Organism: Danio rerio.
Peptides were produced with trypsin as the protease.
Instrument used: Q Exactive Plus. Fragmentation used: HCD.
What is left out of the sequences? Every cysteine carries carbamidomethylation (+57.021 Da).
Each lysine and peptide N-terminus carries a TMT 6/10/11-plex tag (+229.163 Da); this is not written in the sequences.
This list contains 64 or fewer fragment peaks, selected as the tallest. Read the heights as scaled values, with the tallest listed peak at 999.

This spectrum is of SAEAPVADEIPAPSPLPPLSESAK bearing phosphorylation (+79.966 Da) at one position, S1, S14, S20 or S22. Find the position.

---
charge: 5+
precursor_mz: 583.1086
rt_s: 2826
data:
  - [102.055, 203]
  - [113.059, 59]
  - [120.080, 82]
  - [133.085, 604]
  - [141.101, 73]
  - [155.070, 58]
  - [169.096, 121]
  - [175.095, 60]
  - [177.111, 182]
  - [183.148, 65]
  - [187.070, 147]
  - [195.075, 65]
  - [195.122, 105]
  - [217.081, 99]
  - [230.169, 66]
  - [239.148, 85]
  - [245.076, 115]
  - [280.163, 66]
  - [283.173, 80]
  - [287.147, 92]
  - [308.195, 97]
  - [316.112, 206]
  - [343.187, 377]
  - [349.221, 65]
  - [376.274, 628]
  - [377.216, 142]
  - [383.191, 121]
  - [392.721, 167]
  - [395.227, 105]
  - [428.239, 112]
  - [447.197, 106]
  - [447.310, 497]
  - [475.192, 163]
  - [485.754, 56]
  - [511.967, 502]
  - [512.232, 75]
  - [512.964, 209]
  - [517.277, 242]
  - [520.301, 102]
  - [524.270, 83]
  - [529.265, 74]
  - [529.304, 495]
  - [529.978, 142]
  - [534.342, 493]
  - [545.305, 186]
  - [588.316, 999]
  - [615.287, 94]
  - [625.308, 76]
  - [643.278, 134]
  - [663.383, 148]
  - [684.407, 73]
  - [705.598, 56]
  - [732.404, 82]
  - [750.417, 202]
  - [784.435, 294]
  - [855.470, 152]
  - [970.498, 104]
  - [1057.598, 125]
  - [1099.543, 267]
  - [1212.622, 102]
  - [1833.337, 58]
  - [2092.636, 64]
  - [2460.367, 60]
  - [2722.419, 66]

Ion evidence (y8^2 at 529.304, y5 at 750.417 and y8 at 1057.598) fits S14, not S20. S14, not S22, is consistent with y8^2 at 529.304, y3 at 534.342 and y5 at 750.417. Agreement with b4 at 588.316, b6 at 784.435 and b9 at 1099.543 is found for S14 but not for S1. The modification is located at S14, i.e. SAEAPVADEIPAPS[Phospho]PLPPLSESAK.

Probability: 99%
Peak identities:
- 376.274: y1
- 447.310: y2
- 534.342: y3
- 663.383: y4
- 750.417: y5
- 1057.598: y8
- 529.304: y8^2
- 517.277: b3
- 588.316: b4
- 784.435: b6
- 855.470: b7
- 970.498: b8
- 1099.543: b9
- 1212.622: b10
- 732.404: y5-H2O
- 520.301: y8-H2O^2
- 141.101: internal AP-CO
- 169.096: internal AP
- 187.070: internal AD
- 217.081: internal SE
- 245.076: internal DE
- 308.195: internal PLP
- 316.112: internal ADE
- 383.191: internal PVAD
- 395.227: internal PPLS
- 475.192: internal PS[Phospho]PL
- 512.232: internal PVADE
- 524.270: internal PPLSE
- 643.278: internal PAPS[Phospho]PL
- 102.055: immonium E
- 230.169: whole tag